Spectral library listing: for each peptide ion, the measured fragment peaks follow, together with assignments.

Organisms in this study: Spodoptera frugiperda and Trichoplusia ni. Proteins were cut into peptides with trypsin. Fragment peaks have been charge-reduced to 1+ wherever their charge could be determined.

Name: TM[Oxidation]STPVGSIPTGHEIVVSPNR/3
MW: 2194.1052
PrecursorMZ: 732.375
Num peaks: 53
129.102 2 internal VG-CO
151.063 2
152.040 2
157.097 2 internal VG
169.134 4 internal PV-CO
173.600 2
175.118 3 y1
178.210 6
185.093 2 b2-CH4SO
197.129 4 internal PV
199.893 2
205.066 2
214.054 16
229.586 2
244.130 15 internal VGS
247.143 2
249.091 19 b2
254.149 2 internal PVG
323.170 4
336.123 3 b3
341.183 11 internal PVGS
359.191 3
419.161 10 b4-H2O
436.253 4
454.271 3 internal PVGSI
473.249 9 y4
572.323 6 y5
635.314 3 internal PTGHEI
641.211 3
653.353 22 y12++
653.846 20
664.566 3
671.387 4 y6
701.313 3
717.373 5
723.375 3
781.921 9 y15++
784.466 11 y7
906.389 4
913.509 9 y8
964.493 4
974.525 3
1017.274 3
1070.419 3
1107.605 4 y10
1208.608 4
1220.530 8
1288.691 3
1305.694 100 y12
1307.688 11
1339.565 4
1562.825 7 y15
1758.951 49 y17
Confidence in the match: 99%

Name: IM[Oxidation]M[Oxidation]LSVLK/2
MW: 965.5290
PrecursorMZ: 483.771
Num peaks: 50
120.081 6
127.086 4
129.102 32 y1-H2O
130.086 28 y1-NH3
130.096 5
131.159 4
136.076 6
146.911 5
147.113 50 y1
166.694 5
169.134 5
175.119 6
180.102 100
183.149 5
197.128 10 b2-CH4SO
201.762 5
235.111 6
238.119 12
239.140 8
240.099 6
244.099 7
249.243 5
255.526 6
260.198 33 y2
261.128 30 b2
344.167 8 b3-CH4SO
357.768 6
363.234 7
371.140 11
395.231 11
408.162 11 b3
429.216 7
435.279 6
446.299 27 y4
465.777 36
497.424 7
521.244 6 b4
558.267 7
559.383 10 y5
576.255 6
594.281 8
642.419 58 y6-CH4SO
701.460 9
706.421 56 y6
707.412 12
725.463 11
789.459 71 y7-CH4SO
853.455 92 y7
902.538 36
977.172 6
Confidence in the match: 99%

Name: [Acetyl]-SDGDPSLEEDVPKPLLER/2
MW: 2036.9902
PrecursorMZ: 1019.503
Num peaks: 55
157.097 3 internal PS-CO
167.081 4 internal PS-H2O
175.119 7 y1
185.092 9 internal PS
226.155 5 internal PK
227.066 6 b2-H2O
270.179 1
280.166 8 internal PSL-H2O
288.083 16 internal DGD
298.175 4 internal PSL
302.097 4 b3
304.161 3 y2
371.119 1
395.194 1
399.116 7 b4-H2O
399.224 1
417.127 9 b4
417.244 3 y3
427.220 9 internal PSLE
514.179 4 b5
556.262 5 internal PSLEE
583.201 8 b6-H2O
601.209 4 b6
610.353 2 y5-NH3
627.385 37 y5
653.273 3
671.289 21 internal PSLEED
696.288 5 b7-H2O
697.277 2
714.289 2 b7
742.362 1
755.472 3 y6
763.422 2
770.357 6
802.445 2 y14-H2O++
812.113 1
835.511 4 y7-NH3
843.340 3 b8
852.531 100 y7
897.453 1 y16++
951.599 38 y8
953.584 1
1066.624 12 y9
1067.640 10
1068.623 1
1177.665 2 y10-H2O
1195.671 32 y10
1306.700 7 y11-H2O
1308.720 1
1324.708 50 y11
1437.791 20 y12
1524.836 15 y13
1526.825 1
1604.868 7 y14-NH3
1621.884 92 y14
Confidence in the match: 99%

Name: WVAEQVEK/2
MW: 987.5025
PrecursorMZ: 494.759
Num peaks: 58
120.080 2
121.831 1
127.086 2
129.102 9 y1-H2O
130.065 8
130.086 3 y1-NH3
132.081 3
138.067 2
147.074 2
147.112 8 y1
159.092 23 imm(W)
170.060 20
175.117 2
178.211 6
186.127 9
187.087 8
193.108 8
200.140 5 internal QV-CO
204.077 4
213.087 3
213.139 4
218.149 3
221.103 8
228.134 2 internal QV
241.134 22
258.161 50 a2
269.128 4
276.157 8 y2
285.101 9
286.156 8 b2
316.177 8
329.146 15 internal AEQ
334.189 4
347.708 2
366.039 2
375.225 9 y3
379.209 26
412.185 2
428.217 4 internal VAEQ
472.247 4
486.251 5 parent-NH3++
503.285 8 y4
507.148 3
579.277 3
591.289 25
632.326 4 y5
659.939 2
686.347 3
703.365 100 y6
706.318 3
745.403 3
787.411 31
802.430 33 y7
851.413 11
889.459 4
924.469 37
944.430 3
988.464 23
Confidence in the match: 99%

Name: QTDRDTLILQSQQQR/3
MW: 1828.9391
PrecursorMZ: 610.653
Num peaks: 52
149.044 1
167.055 3
175.119 4 y1
178.212 2
199.181 1
221.084 3
239.095 17
242.150 3 internal LQ
285.010 6
286.151 1 y2-NH3
299.061 16
303.177 3 y2
328.187 1
355.070 100
369.176 3
371.104 1
373.082 4
406.700 4 b7-H2O++
414.210 2 y3-NH3
415.037 9
418.996 4
431.238 5 y3
463.243 1 b8-H2O++
468.245 3
489.056 4
497.244 1
559.298 5 y4
629.299 1 y5-NH3
646.326 33 y5
699.305 3 b6-H2O
700.294 3 b6-NH3
717.316 8 b6
756.376 6 y6-H2O
757.359 10 y6-NH3
774.388 32 y6
786.375 3
802.400 9
812.390 3 b7-H2O
813.376 8 b7-NH3
830.402 34 b7
852.426 1
870.448 3 y7-NH3
871.435 1
887.469 23 y7
898.480 1
915.489 10 a8
925.472 3 b8-H2O
926.459 5 b8-NH3
943.487 31 b8
1000.560 3 y8
1028.577 1 a9
1056.566 8 b9
Confidence in the match: 99%